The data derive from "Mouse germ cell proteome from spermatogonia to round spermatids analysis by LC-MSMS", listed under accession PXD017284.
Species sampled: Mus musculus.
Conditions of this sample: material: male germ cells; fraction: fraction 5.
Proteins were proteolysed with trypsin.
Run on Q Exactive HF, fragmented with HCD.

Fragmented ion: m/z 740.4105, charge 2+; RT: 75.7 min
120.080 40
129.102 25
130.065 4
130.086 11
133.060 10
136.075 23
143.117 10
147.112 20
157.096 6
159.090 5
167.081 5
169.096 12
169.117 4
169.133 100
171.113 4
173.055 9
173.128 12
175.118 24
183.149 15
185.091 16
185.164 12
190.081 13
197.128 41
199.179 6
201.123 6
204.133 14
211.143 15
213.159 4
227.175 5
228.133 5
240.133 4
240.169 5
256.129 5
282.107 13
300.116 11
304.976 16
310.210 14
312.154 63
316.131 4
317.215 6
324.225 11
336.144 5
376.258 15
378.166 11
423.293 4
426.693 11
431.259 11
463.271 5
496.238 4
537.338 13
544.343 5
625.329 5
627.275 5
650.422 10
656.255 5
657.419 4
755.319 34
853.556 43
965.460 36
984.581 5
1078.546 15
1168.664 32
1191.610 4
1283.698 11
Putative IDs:
* PVDPSMPVILNIGK: near certain
Modifications: none; Molecular formula: C67H114N16O19S; Calculated mass: 1478.8167 Da; Share of listed intensity explained: 59%; Bond coverage: 10 of 13; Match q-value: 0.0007; From protein: ATP-dependent RNA helicase A (Dhx9, O70133); Residues: 303-316; Protein's organism: Mus musculus; Observed mass: 1478.806 Da; Cleavage: one end was not made by the enzyme; Order taken from the database: P1-V2, P4-S5, P7-V8
Peaks accounted for: 129.102 [y1-H2O+]; 130.086 [y1-NH3+]; 143.117 [internal IG-CO]; 147.112 [y1+]; 157.096 [internal PS-CO]; 167.081 [internal PS-H2O]; 169.133 [a2+]; 171.113 [internal IG]; 185.091 [internal PS]; 185.164 [internal VI-CO]; 197.128 [b2+]; 199.179 [internal IL-CO]; 204.133 [y2+]; 213.159 [internal VI]; 227.175 [internal IL]; 228.133 [internal LN]; 282.107 [internal DPS-H2O]; 300.116 [internal DPS]; 310.210 [internal PVI]; 312.154 [b3+]; 316.131 [internal PSM]; 317.215 [y3+]; 423.293 [internal PVIL]; 431.259 [y4+]; 496.238 [b5+]; 537.338 [internal PVILN]; 544.343 [y5+]; 627.275 [b6+]; 650.422 [internal PVILNI]; 657.419 [y6+]; 853.556 [y8+]; 984.581 [y9+]; 1168.664 [y11+]; 1283.698 [y12+]